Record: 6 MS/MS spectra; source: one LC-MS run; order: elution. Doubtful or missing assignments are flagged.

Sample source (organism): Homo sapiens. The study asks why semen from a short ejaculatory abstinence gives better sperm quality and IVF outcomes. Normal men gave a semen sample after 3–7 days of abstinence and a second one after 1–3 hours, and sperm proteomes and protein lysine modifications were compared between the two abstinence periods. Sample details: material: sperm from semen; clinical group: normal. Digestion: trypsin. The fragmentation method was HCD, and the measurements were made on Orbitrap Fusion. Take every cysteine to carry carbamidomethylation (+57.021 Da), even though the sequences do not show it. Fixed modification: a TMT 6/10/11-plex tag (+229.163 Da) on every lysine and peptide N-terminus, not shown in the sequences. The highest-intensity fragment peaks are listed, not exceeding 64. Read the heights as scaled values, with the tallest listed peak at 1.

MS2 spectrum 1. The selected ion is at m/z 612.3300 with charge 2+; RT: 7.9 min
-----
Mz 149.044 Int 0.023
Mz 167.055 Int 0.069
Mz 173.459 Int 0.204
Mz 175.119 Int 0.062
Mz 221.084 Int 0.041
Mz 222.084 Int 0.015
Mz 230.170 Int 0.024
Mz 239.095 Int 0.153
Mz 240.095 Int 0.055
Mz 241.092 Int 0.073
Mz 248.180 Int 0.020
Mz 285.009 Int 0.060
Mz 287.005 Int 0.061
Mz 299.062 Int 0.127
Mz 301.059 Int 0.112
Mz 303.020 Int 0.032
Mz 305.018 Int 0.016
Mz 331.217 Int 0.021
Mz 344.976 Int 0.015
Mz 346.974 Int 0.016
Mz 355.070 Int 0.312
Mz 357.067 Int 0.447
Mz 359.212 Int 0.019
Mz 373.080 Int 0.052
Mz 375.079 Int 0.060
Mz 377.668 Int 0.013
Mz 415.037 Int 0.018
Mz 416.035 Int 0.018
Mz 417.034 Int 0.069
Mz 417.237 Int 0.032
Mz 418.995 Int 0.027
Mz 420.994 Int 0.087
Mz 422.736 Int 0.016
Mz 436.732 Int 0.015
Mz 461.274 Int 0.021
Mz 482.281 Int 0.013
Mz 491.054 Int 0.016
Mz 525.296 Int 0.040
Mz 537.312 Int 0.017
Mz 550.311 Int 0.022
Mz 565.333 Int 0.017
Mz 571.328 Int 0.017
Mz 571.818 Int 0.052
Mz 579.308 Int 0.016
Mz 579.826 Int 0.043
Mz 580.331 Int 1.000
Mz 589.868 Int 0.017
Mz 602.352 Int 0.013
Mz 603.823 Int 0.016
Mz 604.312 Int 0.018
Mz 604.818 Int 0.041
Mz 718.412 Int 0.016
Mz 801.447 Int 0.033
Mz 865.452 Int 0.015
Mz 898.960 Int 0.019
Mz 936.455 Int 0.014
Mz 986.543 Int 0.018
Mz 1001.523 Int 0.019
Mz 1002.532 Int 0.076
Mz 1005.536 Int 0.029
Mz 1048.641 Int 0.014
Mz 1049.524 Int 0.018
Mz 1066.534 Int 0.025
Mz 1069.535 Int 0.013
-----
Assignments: 580.331: parent-CH4SO++ | 175.119: y1+ | 801.447: y7-CH4SO+ | 230.170: intact tag | 331.217: a1+ | 359.212: b1+ | 1049.524: b7+ | 603.823: parent-NH3++ | 579.308: b3-CH4SO+ | 718.412: y6+ | 865.452: y7+ | 936.455: b6+ | 482.281: y4+
Call: EM(+15.99)HVGHLR
Match confidence: fairly confident, 90%
Not ruled out: none in contention

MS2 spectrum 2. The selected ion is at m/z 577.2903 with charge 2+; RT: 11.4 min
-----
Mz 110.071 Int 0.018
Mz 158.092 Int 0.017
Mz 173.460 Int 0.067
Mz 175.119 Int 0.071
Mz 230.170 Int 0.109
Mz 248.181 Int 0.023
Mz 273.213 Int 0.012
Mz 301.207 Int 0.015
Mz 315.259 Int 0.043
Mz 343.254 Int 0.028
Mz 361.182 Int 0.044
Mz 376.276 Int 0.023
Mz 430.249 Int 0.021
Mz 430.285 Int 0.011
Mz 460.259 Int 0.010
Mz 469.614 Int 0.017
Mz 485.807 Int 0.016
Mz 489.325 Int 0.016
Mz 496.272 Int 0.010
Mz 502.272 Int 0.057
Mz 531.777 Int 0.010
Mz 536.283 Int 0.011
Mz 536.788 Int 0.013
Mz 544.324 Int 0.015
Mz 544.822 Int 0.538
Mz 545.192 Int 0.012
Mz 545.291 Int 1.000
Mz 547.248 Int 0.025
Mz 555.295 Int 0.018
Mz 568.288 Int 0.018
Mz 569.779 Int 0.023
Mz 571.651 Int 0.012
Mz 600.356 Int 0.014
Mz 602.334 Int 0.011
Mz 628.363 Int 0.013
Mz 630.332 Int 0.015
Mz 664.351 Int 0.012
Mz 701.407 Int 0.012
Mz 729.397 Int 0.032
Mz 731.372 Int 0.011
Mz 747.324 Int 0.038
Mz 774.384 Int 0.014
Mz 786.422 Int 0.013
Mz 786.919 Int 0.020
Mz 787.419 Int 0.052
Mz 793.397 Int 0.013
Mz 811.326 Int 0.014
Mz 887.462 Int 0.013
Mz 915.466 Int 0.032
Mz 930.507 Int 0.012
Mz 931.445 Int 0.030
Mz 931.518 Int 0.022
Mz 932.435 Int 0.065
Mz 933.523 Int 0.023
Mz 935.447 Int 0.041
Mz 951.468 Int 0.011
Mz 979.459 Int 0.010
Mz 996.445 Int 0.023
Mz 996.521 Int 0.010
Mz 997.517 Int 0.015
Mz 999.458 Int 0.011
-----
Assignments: 545.291: parent-CH4SO++ | 230.170: intact tag | 175.119: y1+ | 361.182: y3+ | 315.259: a1+ | 747.324: y7-CH4SO+ | 915.466: b7-CH4SO+ | 729.397: b5-CH4SO+ | 343.254: b1+ | 568.288: parent-H2O++ | 158.092: y1-NH3+ | 489.325: a3+ | 811.326: y7+ | 600.356: b4-CH4SO+ | 786.422: b6-CH4SO+ | 793.397: b5+ | 664.351: b4+ | 430.285: b2+ | 951.468: a7+ | 979.459: b7+
Call: ISSM(+15.99)EGER
Match confidence: fairly confident, 90%
Not ruled out: none in contention

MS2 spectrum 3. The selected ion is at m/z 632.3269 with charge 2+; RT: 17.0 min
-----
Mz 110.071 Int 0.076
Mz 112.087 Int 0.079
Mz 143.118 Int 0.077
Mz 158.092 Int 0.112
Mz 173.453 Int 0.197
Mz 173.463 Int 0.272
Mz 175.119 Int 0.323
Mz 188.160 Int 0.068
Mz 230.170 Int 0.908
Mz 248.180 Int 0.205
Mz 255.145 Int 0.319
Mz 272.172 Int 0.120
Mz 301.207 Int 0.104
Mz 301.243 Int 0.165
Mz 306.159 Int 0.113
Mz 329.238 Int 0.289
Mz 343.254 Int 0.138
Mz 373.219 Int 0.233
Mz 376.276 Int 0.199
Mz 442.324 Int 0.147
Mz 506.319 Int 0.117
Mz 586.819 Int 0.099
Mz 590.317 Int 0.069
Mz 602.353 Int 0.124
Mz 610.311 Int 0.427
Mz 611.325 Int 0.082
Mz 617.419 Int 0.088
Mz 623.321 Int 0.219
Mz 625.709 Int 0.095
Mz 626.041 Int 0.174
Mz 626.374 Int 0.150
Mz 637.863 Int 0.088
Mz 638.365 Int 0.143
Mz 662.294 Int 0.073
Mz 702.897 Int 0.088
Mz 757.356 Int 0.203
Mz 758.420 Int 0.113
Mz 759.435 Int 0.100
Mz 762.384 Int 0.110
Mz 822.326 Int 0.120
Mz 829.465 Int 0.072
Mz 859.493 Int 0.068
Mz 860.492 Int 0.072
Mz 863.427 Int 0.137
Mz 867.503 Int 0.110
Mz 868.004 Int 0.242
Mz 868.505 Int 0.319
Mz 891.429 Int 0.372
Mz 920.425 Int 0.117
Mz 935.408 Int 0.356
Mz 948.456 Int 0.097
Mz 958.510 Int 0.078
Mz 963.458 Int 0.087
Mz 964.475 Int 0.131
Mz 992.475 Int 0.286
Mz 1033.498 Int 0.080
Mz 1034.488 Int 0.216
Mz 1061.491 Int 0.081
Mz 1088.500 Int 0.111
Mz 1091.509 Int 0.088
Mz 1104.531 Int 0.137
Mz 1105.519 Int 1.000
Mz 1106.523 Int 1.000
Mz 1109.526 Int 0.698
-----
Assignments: 230.170: intact tag | 891.429: b5+ | 935.408: y7+ | 175.119: y1+ | 255.145: y2-NH3+ | 329.238: b1+ | 992.475: b6+ | 373.219: y3+ | 623.321: parent-H2O++ | 301.243: a1+ | 442.324: b2+ | 863.427: a5+ | 964.475: a6+ | 602.353: b3+ | 822.326: y6+ | 272.172: y2+ | 158.092: y1-NH3+ | 762.384: b4+ | 112.087: immonium R-NH3 | 662.294: y5+
Call: VLCCETPR
Match confidence: fairly confident, 90%
Not ruled out: none in contention

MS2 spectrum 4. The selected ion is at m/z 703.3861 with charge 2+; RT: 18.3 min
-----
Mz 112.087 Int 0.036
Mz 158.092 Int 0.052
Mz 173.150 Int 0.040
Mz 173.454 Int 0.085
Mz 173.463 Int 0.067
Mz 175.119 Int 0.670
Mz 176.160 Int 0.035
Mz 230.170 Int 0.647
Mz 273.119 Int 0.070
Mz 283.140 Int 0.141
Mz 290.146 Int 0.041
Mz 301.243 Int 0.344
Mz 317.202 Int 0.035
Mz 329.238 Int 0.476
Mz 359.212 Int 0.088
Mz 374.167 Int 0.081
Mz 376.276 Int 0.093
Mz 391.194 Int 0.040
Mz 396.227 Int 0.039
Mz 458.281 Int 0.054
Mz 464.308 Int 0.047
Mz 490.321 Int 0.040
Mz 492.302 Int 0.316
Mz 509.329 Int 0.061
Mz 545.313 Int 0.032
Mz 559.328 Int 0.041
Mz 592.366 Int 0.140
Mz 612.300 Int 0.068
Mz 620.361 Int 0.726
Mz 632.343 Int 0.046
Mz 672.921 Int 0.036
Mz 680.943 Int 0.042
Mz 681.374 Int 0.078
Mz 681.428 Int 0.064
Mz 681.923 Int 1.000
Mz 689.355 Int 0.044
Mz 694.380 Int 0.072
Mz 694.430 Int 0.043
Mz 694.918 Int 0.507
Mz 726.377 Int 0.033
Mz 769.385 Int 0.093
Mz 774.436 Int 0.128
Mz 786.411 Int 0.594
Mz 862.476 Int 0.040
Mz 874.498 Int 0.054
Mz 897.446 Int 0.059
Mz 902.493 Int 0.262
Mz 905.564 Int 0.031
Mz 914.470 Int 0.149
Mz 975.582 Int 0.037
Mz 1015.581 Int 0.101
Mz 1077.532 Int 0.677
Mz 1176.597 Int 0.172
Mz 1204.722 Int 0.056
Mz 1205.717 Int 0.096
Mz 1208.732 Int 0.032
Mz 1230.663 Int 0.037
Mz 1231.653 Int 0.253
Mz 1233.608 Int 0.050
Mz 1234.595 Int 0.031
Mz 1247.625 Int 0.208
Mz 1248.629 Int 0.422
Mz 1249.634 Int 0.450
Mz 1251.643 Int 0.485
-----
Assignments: 620.361: b3+ | 1077.532: y9+ | 175.119: y1+ | 230.170: intact tag | 786.411: y7+ | 329.238: b1+ | 301.243: a1+ | 492.302: b2+ | 902.493: b6+ | 1231.653: b9+ | 914.470: y8+ | 283.140: internal QPG | 592.366: a3+ | 774.436: b5+ | 1015.581: b7+ | 769.385: y7-NH3+ | 374.167: y3-NH3+ | 694.380: parent-H2O++ | 273.119: y2-NH3+ | 612.300: internal PGQITD | 897.446: y8-NH3+ | 874.498: a6+ | 158.092: y1-NH3+ | 464.308: a2+ | 689.355: y6+ | 290.146: y2+ | 391.194: y3+ | 396.227: internal PGQI | 112.087: immonium R-NH3
Call: VYQPGQITDR
Match confidence: confident, 99%
Not ruled out: none in contention

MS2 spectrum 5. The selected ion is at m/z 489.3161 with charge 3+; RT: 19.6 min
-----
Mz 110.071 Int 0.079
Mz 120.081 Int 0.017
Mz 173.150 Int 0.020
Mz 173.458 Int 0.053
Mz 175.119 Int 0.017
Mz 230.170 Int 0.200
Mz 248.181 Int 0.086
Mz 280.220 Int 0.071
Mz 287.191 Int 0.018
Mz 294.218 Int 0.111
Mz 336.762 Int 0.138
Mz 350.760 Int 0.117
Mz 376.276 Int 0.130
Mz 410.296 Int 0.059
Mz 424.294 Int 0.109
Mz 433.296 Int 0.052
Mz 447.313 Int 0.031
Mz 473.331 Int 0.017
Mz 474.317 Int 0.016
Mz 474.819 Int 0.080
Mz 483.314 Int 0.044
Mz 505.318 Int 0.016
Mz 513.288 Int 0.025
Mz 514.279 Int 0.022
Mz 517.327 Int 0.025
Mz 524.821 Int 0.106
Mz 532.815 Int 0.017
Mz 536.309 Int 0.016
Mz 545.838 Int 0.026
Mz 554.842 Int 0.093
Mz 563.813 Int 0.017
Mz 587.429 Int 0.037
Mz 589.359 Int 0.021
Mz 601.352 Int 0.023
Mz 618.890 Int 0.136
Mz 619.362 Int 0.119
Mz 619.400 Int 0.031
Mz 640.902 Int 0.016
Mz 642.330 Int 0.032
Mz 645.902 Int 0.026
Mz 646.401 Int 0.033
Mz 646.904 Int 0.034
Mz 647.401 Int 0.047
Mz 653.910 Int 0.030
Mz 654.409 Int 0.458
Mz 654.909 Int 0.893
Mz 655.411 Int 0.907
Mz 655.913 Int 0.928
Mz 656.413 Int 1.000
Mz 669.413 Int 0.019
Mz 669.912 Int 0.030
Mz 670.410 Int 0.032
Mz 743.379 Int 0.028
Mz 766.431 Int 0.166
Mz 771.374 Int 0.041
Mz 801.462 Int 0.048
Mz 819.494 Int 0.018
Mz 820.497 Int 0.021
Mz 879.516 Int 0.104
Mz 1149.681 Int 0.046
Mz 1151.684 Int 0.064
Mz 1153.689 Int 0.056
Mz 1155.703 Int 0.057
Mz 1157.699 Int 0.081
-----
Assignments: 230.170: intact tag | 766.431: y5+ | 376.276: y1+ | 619.362: y4+ | 350.760: b2++ | 294.218: b1++ | 424.294: b3++ | 879.516: y6+ | 433.296: y2+ | 483.314: parent-H2O+++ | 587.429: b1+ | 545.838: b6++ | 517.327: b5++ | 601.352: y4-H2O+ | 120.081: immonium F
Call: KLFEGGK
Match confidence: tentative, 60%
Not ruled out: KIFEGGK [doubtful, 30%]
I/L variants: identical fragment masses.

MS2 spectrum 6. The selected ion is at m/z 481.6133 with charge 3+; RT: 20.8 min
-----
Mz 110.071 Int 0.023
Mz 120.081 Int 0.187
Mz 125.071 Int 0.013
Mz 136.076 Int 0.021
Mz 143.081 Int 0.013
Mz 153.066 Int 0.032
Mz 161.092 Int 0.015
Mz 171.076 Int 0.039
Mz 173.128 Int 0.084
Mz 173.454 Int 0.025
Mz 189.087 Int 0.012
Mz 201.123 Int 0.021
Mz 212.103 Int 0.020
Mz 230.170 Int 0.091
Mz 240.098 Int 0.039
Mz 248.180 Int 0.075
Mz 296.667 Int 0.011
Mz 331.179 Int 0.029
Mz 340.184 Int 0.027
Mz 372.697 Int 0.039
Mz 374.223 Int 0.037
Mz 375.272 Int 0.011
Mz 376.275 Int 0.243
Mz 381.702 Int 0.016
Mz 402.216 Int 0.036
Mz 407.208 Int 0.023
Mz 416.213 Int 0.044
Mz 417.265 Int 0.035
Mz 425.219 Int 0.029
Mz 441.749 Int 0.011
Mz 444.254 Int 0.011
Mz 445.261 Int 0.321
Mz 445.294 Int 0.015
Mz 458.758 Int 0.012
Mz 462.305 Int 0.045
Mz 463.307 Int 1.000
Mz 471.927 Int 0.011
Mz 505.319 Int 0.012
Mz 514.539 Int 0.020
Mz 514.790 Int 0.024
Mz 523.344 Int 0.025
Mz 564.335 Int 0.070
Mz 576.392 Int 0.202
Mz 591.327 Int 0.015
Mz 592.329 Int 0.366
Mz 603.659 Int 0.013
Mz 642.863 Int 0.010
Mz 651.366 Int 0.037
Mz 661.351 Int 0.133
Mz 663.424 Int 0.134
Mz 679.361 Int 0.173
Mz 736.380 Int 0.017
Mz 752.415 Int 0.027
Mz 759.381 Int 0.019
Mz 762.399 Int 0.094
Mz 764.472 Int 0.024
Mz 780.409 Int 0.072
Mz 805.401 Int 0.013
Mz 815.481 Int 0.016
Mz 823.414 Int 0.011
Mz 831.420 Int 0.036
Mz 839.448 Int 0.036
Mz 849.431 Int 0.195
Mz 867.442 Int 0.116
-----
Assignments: 463.307: y2+ | 592.329: b4+ | 445.261: b3+ | 376.275: y1+ | 576.392: y3+ | 849.431: b7-H2O+ | 120.081: immonium F | 679.361: b5+ | 663.424: y4+ | 661.351: b5-H2O+ | 867.442: b7+ | 762.399: b6-H2O+ | 230.170: intact tag | 173.128: internal SI-CO | 780.409: b6+ | 564.335: a4+ | 171.076: internal ST-H2O | 374.223: b2+ | 651.366: a5+ | 839.448: a7+ | 417.265: a3+ | 752.415: a6+ | 764.472: y5+ | 201.123: internal SI | 161.092: internal ST-CO | 445.294: y2-H2O+ | 189.087: internal ST
Call: GSAFSTSISK
Match confidence: confident, 99%
Not ruled out: none in contention